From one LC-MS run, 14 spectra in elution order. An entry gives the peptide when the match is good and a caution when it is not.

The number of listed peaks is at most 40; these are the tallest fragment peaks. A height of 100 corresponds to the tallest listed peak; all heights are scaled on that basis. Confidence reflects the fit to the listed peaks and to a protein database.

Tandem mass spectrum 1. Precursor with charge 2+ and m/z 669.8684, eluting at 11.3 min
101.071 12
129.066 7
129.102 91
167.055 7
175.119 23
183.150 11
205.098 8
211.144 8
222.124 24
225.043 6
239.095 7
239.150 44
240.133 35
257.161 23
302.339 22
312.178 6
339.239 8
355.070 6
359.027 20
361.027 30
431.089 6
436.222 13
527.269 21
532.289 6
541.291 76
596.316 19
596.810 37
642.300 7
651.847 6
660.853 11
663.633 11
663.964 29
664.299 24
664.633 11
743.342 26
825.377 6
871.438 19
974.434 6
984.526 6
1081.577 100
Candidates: none found

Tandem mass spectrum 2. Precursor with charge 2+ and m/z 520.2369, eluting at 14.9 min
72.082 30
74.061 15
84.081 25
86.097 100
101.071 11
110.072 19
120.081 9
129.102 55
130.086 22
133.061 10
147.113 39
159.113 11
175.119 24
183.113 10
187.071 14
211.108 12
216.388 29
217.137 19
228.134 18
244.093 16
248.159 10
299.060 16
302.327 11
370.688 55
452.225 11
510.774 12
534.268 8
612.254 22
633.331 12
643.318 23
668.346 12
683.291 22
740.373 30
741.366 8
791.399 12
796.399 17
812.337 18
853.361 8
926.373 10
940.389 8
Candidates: {"LNEAC[Carbamidomethyl]YNR": "good"}
Formula: C42H66N14O15S
Cleavages seen: 6 of 7
Protein match: protein-tyrosine-phosphatase (QR46_2246, A0A132NUL1)
Organism: Giardia duodenalis
Matched peaks: y1 at 175.119, y3 at 452.225, y4 at 612.254, y5 at 683.291, y6 at 812.337, y7 at 926.373, b2 at 228.134, b2-NH3 at 211.108, immonium L/I at 86.097

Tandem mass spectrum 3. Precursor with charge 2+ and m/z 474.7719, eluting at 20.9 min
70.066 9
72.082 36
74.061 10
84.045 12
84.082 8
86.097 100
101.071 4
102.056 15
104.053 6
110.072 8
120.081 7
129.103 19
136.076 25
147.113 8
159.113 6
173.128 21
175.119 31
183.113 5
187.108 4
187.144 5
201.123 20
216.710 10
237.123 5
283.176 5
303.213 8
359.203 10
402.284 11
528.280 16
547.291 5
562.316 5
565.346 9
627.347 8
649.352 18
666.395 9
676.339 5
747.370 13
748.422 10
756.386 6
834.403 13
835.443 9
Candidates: {"TVVSQSISK": "fair"}
Matched peaks: y1 at 147.113, y5 at 562.316, y6 at 649.352, y7 at 748.422, b2 at 201.123, y1-H2O at 129.103, b2-H2O at 183.113, a1 at 74.061, a2 at 173.128, internal VS-CO at 159.113, internal VS at 187.108, immonium V at 72.082, immonium Q-NH3 at 84.045, immonium K-NH3 at 84.082, immonium L/I at 86.097, immonium Q at 101.071
Looks chimeric with: LREEVETYVKR, 3+, precursor 474.60. Ions: y1 at 175.119, y2 at 303.213, y3 at 402.284, b4 at 528.280, y4 at 565.346, b5 at 627.347, y5 at 666.395, b6 at 756.386

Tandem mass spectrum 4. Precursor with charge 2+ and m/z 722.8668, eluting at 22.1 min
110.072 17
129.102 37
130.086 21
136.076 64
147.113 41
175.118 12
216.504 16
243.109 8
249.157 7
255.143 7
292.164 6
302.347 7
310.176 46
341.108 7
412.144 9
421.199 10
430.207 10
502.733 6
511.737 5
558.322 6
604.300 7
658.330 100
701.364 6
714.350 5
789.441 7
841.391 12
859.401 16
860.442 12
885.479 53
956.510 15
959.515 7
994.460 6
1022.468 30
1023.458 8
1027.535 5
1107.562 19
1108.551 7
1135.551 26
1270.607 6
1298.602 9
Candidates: {"RHETYATYIYK": "fair"}
Matched peaks: y1 at 147.113, y2 at 310.176, b7 at 859.401, b7++ at 430.207, b8 at 1022.468, b8++ at 511.737, b9 at 1135.551, b10 at 1298.602, y1-H2O at 129.102, y1-NH3 at 130.086, y2-H2O at 292.164, y10-H2O at 1270.607, b7-H2O at 841.391, b7-H2O++ at 421.199, b8-H2O++ at 502.733, a9 at 1107.562, precursor-NH3++ at 714.350, immonium H at 110.072, immonium Y at 136.076

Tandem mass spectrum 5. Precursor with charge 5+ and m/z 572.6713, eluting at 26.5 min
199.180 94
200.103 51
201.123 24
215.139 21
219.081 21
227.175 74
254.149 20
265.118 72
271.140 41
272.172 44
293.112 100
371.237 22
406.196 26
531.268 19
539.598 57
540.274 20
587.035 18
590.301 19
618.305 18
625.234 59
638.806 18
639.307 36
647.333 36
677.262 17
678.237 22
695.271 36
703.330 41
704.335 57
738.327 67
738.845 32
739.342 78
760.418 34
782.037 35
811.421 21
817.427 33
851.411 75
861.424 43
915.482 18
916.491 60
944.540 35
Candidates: none found

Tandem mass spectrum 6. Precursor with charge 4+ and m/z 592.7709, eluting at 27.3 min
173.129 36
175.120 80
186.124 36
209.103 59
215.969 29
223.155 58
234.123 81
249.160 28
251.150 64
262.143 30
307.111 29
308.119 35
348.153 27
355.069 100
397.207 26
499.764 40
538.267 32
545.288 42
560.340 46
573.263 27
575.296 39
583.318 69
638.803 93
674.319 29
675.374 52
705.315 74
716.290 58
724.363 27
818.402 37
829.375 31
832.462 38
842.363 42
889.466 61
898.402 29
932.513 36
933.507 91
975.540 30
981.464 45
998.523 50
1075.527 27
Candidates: no confident match

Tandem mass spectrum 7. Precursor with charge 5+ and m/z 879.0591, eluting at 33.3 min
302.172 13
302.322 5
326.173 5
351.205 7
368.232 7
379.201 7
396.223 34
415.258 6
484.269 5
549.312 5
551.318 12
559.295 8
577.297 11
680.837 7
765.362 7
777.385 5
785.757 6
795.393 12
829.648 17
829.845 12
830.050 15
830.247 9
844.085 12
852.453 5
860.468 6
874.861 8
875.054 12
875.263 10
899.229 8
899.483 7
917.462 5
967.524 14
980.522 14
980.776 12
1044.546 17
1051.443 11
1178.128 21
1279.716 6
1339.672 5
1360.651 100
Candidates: none found

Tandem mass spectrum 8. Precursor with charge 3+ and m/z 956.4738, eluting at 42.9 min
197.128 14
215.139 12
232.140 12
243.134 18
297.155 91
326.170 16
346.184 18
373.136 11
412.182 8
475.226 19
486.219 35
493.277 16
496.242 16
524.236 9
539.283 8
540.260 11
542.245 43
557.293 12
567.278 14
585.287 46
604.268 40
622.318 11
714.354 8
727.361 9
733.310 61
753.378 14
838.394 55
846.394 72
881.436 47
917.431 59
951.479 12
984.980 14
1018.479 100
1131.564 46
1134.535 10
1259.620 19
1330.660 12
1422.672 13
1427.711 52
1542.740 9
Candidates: none found

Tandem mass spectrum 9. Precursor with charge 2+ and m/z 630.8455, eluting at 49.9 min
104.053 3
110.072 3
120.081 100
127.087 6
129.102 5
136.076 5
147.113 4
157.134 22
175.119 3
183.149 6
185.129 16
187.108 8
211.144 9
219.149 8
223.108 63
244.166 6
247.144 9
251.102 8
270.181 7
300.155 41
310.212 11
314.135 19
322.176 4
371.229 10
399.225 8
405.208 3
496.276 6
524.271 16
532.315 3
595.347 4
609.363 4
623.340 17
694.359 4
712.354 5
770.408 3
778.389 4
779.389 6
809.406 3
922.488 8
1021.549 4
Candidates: no reliable match

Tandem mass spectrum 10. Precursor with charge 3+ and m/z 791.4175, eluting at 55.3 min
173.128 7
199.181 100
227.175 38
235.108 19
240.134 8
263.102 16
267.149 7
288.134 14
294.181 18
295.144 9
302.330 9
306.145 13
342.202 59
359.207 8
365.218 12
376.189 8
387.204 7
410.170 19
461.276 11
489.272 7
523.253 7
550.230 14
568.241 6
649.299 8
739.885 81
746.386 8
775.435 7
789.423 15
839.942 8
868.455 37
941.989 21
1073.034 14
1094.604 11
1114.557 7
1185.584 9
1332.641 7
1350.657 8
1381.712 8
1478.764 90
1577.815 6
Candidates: no peptide assigned

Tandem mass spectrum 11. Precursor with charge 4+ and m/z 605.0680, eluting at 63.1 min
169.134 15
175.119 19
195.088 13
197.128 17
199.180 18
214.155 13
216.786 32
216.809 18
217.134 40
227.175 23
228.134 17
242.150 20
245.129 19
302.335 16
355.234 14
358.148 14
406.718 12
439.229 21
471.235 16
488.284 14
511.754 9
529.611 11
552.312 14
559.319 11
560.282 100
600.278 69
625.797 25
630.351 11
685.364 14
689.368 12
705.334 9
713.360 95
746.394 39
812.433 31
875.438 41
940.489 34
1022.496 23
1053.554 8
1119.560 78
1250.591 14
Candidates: none found

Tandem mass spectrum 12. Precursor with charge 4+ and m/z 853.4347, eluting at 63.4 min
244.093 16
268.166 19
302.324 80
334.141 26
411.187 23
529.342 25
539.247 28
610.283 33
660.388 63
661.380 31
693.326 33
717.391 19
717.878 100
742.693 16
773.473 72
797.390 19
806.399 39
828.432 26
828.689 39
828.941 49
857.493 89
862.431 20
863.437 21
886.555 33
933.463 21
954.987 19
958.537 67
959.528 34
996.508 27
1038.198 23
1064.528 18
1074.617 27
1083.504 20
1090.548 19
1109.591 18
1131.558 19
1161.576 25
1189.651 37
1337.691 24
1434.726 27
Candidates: no reliable match

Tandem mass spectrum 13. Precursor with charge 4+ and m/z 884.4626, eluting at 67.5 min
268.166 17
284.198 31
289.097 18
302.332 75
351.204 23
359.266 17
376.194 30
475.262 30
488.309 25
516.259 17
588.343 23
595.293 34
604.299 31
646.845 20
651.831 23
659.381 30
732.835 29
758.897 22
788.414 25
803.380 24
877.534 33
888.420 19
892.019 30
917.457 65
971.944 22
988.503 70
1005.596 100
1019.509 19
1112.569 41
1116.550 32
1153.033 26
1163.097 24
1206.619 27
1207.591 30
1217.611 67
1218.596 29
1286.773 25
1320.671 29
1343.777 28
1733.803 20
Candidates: no confident match

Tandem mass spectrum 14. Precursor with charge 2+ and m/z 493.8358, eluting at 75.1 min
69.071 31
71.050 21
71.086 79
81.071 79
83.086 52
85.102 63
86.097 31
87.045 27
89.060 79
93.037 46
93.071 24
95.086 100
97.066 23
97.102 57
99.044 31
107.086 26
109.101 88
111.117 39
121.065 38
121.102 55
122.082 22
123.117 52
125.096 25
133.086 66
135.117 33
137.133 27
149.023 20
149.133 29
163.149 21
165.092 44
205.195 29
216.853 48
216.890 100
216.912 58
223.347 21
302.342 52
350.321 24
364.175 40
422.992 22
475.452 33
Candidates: {"ALKLLLSTK": "tentative"}
Matched peaks: immonium L/I at 86.097

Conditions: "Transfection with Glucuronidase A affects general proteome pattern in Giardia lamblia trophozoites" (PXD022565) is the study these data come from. The sample was obtained from Giardia duodenalis assemblage B. The proteins were cleaved with trypsin. Measured on Q Exactive HF (HCD).